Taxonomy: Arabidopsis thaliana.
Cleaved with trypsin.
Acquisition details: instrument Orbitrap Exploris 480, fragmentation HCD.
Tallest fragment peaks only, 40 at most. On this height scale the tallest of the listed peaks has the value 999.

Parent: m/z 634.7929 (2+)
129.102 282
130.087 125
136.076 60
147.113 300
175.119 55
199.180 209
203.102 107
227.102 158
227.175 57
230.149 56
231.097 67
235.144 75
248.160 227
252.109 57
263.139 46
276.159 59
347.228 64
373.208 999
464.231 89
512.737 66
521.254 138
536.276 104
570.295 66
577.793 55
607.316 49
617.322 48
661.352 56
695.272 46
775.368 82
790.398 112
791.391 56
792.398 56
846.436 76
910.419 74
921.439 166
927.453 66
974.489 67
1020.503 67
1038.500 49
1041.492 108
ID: TEQGTSM[Oxidation]ELTR
Probability correct: 0.90
Next best: none
Mods: oxidation on M7 | Error: -0.1 ppm | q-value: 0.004 | Observed mass: 1267.571 Da | Order not fixed by the main ion series: T1-E2, G4-T10
Annotation: 175.119 = y1; 203.102 = a2; 231.097 = b2; 846.436 = y8-CH4SO; 910.419 = y8; 974.489 = y9-CH4SO; 1038.500 = y9